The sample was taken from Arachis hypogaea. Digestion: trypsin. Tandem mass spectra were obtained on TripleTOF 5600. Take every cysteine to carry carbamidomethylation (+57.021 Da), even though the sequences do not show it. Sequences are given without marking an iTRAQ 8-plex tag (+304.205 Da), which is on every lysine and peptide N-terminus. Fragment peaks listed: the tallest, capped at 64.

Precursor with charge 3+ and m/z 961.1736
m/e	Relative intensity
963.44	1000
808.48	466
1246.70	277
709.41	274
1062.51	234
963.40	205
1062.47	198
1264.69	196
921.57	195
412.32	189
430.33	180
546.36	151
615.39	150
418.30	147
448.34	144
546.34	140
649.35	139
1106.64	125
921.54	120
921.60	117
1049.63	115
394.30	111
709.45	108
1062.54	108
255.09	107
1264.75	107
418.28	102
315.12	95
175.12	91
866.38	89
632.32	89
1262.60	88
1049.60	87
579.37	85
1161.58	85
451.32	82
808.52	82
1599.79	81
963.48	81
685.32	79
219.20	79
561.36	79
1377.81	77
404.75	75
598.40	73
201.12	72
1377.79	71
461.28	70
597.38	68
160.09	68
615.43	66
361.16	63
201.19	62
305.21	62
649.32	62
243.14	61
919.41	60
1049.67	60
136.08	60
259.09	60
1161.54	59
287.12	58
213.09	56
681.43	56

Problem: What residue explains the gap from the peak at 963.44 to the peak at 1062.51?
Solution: The gap amounts to 99.07; the matching residue is valine (V) at residue mass 99.07.

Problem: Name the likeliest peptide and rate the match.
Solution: LQYVLQGTGILETVVPGCPETFR [99%]

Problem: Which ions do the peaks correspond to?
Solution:
  963.44 y8
  808.48 b4
  1246.70 b9-H2O
  709.41 b3
  1062.51 y9
  921.57 b5
  546.36 b2
  418.30 b1
  1106.64 b7
  1049.63 b6
  175.12 y1
  866.38 y7
  632.32 y5-NH3
  1262.60 y11
  1161.58 y10
  1599.79 y14-H2O
  1377.81 b10
  201.12 int(TV)
  681.43 a3

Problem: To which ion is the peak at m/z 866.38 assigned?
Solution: That peak, m/z 866.38, is y7: the last 7 residues (GCPETFR), charge 1+.

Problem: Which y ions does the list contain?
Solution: y1, y7, y8, y9, y10 and y11.